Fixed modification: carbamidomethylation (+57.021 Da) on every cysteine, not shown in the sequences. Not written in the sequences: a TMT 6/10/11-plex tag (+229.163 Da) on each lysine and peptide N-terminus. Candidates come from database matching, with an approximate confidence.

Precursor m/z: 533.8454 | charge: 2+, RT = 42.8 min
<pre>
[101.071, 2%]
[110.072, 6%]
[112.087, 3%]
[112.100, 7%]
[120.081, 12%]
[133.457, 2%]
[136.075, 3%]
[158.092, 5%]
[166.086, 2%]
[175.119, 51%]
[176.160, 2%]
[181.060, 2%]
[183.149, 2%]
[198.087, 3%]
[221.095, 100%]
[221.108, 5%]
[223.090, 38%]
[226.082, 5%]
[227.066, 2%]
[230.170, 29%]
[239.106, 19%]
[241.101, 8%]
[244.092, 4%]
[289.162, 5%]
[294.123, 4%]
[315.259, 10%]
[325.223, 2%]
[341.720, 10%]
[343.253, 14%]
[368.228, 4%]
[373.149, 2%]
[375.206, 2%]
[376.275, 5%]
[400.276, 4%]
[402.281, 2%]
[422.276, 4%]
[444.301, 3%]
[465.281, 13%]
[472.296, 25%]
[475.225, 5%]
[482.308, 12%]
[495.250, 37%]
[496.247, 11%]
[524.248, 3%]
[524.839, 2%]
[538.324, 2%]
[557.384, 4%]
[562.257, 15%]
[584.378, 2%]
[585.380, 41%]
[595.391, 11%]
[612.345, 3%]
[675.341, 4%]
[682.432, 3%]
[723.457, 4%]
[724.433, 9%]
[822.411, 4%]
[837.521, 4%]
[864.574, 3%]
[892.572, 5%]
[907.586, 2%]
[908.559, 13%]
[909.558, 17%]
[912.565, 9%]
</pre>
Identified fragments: 175.119 y1 +R | 482.308 y4 +PPL | 595.391 y5 +I | 724.433 y6 +E | 343.253 b1 +I | 472.296 b2 +E | 585.380 b3 +I | 682.432 b4 +P | 892.572 b6 +PL | 158.092 y1-17 | 368.228 y3-17 | 465.281 y4-17 | 315.259 a1 | 444.301 a2 | 557.384 a3 | 864.574 a6 | 524.839 p-18^2 | 112.087 imm R-17 | 230.170 intact tag
Call: IEIPPLR
Estimated confidence: long shot, 25%
Other contenders: LELPPLR - long shot, 25%; LEIPPLR - long shot, 25%; IELPPLR - long shot, 25%
The sequence fits with Ile and with Leu.
Neutral mass: 1065.676 Da

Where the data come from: Sample from Oceanidesulfovibrio marinus. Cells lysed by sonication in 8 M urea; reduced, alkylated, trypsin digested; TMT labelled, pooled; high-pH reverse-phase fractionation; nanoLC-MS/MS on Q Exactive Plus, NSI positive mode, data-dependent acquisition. Sample details: run type: fraction series; strain: CS1; material: cells. The peptides result from digestion with trypsin. The fragmentation method was HCD, and the measurements were made on Q Exactive Plus.